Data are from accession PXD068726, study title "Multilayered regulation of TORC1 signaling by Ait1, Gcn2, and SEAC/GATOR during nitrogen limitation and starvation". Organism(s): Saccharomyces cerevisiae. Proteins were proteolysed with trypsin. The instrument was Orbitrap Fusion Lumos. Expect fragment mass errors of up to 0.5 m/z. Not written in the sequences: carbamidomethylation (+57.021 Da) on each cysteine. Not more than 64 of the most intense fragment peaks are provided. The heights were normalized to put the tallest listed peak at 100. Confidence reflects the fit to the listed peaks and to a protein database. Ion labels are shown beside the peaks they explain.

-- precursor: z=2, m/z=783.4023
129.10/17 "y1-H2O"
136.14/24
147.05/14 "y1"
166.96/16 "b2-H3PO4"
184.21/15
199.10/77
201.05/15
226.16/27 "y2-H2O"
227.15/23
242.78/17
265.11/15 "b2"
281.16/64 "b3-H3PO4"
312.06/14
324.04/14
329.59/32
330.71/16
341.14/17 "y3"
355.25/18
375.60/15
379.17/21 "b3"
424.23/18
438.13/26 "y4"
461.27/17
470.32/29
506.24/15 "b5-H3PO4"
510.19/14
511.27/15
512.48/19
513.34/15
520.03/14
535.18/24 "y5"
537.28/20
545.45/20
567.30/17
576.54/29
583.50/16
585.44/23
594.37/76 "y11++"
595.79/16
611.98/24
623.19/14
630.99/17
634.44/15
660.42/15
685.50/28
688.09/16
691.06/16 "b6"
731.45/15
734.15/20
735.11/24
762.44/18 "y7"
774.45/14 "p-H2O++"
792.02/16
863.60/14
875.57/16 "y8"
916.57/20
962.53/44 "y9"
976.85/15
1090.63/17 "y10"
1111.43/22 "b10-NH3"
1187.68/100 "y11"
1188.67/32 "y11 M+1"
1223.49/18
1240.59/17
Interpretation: S[+79.9663]PNPQSLARPPPPK - very strong, 99%
Chemical formula: C66H109N20O22P | Explained intensity: 42% | Bonds covered: 10 of 13 | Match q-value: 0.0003 | From protein: CTD kinase subunit alpha (CTK1, Q03957) | Protein positions: 26-39 | Taxon: Saccharomyces cerevisiae | Residues the ladder does not order: S1-P2, A8-R9